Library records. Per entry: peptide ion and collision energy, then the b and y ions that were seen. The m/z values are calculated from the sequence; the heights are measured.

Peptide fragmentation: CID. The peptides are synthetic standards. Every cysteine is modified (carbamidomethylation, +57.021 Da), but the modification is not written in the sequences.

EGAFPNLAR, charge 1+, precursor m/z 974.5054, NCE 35
359.240 6 y3
405.177 1 b4
473.283 1 y4
502.230 1 b5
570.336 12 y5
616.273 1 b6
717.404 5 y6
729.357 3 b7
788.441 4 y7
800.394 3 b8
845.463 100 y8

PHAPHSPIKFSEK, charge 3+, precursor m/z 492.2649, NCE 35
147.113 3 y1
182.097 1 y3^2
202.108 1 b4^2
235.119 68 b2
270.638 10 b5^2
276.155 2 y2
306.156 10 b3
314.154 23 b6^2
319.679 1 y5^2
363.187 3 y3
403.209 1 b4
419.222 6 b8^2
424.747 37 y7^2
468.263 22 y8^2
483.269 33 b9^2
510.256 6 y4
536.793 18 y9^2
540.268 14 b5
585.319 45 y10^2
620.838 100 y11^2
627.300 9 b6
638.351 13 y5
664.841 19 b12^2
689.367 22 y12^2
724.353 1 b7
751.435 2 y6
837.437 2 b8
848.488 23 y7
935.520 5 y8
965.532 1 b9
1072.579 1 y9
1112.600 1 b10
1169.631 2 y10

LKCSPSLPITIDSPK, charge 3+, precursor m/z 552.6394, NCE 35
166.102 1 y3^2
242.186 4 b2
244.166 1 y2
245.128 1 b4^2
280.158 1 y5^2
330.682 1 y6^2
331.198 3 y3
337.171 1 b6^2
393.713 14 b7^2
402.217 1 b3
435.750 100 y8^2
442.239 8 b8^2
446.225 4 y4
492.292 5 y9^2
498.781 11 b9^2
535.808 2 y10^2
559.309 4 y5
584.335 2 y11^2
586.302 1 b5
605.847 2 b11^2
627.851 1 y12^2
660.356 18 y6
663.360 3 b12^2
673.334 5 b6
706.876 1 b13^2
707.866 1 y13^2
755.403 1 b14^2
771.913 1 y14^2
773.440 5 y7
786.418 45 b7
870.493 23 y8
883.471 1 b8
983.577 1 y9
996.555 1 b9
1070.609 1 y10
1097.602 1 b10
1167.662 1 y11

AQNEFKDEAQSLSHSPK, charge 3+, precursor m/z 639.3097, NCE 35
200.103 5 b2
244.166 4 y2
278.148 1 y5^2
314.146 2 b3
331.198 5 y3
334.690 1 y6^2
378.206 2 y7^2
417.193 1 b7^2
442.235 1 y8^2
443.188 3 b4
468.257 4 y4
477.754 4 y9^2
481.714 1 b8^2
517.233 3 b9^2
542.275 7 y10^2
555.289 14 y5
581.262 3 b10^2
590.257 4 b5
599.789 6 y11^2
624.778 3 b11^2
663.836 4 y12^2
668.373 7 y6
681.320 1 b12^2
718.352 1 b6
724.836 1 b13^2
737.370 26 y13^2
755.405 18 y7
793.366 8 b14^2
801.892 14 y14^2
833.379 5 b7
836.882 7 b15^2
858.913 100 y15^2
883.463 4 y8
885.408 2 b16^2
922.942 1 y16^2
954.500 2 y9
962.421 5 b8
1033.458 4 b9
1083.543 1 y10
1161.517 1 b10
1198.570 2 y11
1248.549 1 b11
1326.665 1 y12
1361.633 1 b12
1448.665 1 b13
1473.733 1 y13
1585.724 1 b14

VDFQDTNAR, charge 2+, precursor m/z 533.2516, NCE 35
175.119 3 y1
215.103 11 b2
231.127 1 y4^2
246.156 5 y2
352.670 1 y6^2
360.199 7 y3
362.171 9 b3
426.204 100 y7^2
461.247 19 y4
483.717 4 y8^2
490.230 14 b4
576.274 53 y5
605.257 9 b5
704.332 30 y6
706.304 4 b6
820.347 4 b7
851.401 35 y7
891.384 5 b8
966.428 8 y8

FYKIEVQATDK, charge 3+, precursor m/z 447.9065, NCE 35
147.113 4 y1
217.616 3 y4^2
220.121 1 b3^2
262.140 7 y2
276.663 1 b4^2
281.645 10 y5^2
311.139 22 b2
331.179 12 y6^2
341.184 6 b5^2
363.187 21 y3
390.718 22 b6^2
395.701 1 y7^2
434.225 79 y4
439.234 16 b3
452.243 1 y8^2
454.747 7 b7^2
490.266 9 b8^2
516.290 100 y9^2
540.790 2 b9^2
552.318 3 b4
562.283 42 y5
597.822 74 y10^2
598.303 74 b10^2
661.352 10 y6
681.361 26 b5
780.429 16 b6
790.394 1 y7
903.478 2 y8
908.488 2 b7